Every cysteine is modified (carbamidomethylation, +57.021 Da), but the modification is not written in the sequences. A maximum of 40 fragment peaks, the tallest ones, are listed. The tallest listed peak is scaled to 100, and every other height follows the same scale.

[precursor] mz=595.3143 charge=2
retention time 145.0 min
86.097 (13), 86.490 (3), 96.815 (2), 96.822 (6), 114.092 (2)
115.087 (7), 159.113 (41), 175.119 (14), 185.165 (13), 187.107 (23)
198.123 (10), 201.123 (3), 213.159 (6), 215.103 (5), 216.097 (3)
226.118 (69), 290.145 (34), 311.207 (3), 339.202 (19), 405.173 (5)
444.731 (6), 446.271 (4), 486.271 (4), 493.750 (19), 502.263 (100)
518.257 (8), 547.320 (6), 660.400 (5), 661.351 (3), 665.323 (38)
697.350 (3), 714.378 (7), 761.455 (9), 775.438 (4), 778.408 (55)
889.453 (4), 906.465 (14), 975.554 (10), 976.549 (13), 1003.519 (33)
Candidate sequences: {"SVPQIFIDDR": 0.99}
Theoretical neutral mass: 1188.6139 Da
Error: +0.1 ppm
Matched intensity: 82%
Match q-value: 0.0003
Measured neutral mass: 1188.614 Da
Identified fragments:
y8^2	502.263
internal PQ	226.118
y6	778.408
a2	159.113
y5	665.323
y2	290.145
y8	1003.519
b2	187.107
y8-17^2	493.750
internal PQI	339.202
y7	906.465
y1	175.119
imm. L/I	86.097
internal PQ-28	198.123
y4	518.257
internal PQIFID	714.378
y7-18^2	444.731
y3	405.173
internal PQIF	486.271

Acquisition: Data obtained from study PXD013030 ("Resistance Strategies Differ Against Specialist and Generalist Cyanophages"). Sample conditions: organism: Synechococcus; treatment: uninfected. The protease here was trypsin. Data were collected with HCD fragmentation on Q Exactive.